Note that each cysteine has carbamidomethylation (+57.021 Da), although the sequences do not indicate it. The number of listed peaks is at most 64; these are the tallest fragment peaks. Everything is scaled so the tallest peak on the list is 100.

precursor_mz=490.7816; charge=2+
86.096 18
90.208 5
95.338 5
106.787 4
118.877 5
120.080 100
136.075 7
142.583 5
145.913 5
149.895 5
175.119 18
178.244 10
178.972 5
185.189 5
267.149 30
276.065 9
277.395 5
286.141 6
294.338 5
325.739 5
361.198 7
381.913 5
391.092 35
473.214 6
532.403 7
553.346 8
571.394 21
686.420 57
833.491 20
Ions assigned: 175.119 [y1], 571.394 [y5], 686.420 [y6], 833.491 [y7], 267.149 [a2], 286.141 [int DGL], 86.096 [imm L/I], 120.080 [imm F]
Likeliest peptide: FFDGLLLR [0.99]
Modifications: none
Share of listed intensity explained: 64%
Bonds covered: 4 of 7
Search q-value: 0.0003
Measured neutral mass: 979.549 Da

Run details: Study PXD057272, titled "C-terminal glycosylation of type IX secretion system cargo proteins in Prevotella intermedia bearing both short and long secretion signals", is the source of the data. Source organism: Prevotella intermedia ATCC 25611 = DSM 20706. Conditions of this sample: strain: ATCC 25611; medium: brain-heart infusion and tryptic soy broth with hemin, vitamin K and cysteine; time: 24 h growth. The protease used was trypsin. What were the spectra measured on? Orbitrap Fusion Lumos.